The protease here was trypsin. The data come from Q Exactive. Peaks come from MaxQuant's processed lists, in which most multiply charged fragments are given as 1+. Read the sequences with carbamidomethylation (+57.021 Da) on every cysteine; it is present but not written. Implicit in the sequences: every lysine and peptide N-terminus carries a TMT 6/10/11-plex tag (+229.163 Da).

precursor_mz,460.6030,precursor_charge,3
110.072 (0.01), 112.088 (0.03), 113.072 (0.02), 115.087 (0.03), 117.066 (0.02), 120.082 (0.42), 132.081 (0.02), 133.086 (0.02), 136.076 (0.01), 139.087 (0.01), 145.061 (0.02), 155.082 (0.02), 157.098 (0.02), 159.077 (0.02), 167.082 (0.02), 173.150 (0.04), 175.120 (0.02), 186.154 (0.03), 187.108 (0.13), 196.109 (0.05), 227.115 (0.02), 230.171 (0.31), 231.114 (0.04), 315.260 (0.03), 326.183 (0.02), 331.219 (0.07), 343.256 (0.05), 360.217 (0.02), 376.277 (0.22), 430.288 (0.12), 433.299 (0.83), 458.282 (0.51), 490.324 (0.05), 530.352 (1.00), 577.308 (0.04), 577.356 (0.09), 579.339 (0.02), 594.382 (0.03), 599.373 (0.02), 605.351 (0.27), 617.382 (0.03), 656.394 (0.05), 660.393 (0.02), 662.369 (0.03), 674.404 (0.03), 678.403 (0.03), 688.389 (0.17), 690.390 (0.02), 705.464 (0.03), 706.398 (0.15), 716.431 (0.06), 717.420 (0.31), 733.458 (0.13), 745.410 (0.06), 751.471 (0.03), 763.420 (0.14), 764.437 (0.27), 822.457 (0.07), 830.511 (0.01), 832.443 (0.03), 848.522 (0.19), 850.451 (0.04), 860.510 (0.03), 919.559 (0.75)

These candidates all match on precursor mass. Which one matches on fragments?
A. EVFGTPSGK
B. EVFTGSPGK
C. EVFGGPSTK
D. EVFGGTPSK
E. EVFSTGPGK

Final answer: B, EVFTGSPGK. A count of matched b and y ions gives 7 for A, 10 for B, 4 for C, 4 for D and 6 for E.

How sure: 99%
Fragment assignments: GS-CO internal at 117.066 | immonium F at 120.082 | GS internal at 145.061 | PG internal at 155.082 | TG internal at 159.077 | whole tag at 230.171 | a1 at 331.219 | y1 at 376.277 | a2 at 430.288 | y2 at 433.299 | b2 at 458.282 | y3 at 530.352 | a3 at 577.356 | y4-H2O at 599.373 | b3 at 605.351 | y4 at 617.382 | y5-H2O at 656.394 | y5 at 674.404 | a4 at 678.403 | b4-H2O at 688.389 | b4 at 706.398 | b5-H2O at 745.410 | b5 at 763.420 | a6 at 822.457 | b6-H2O at 832.443 | b6 at 850.451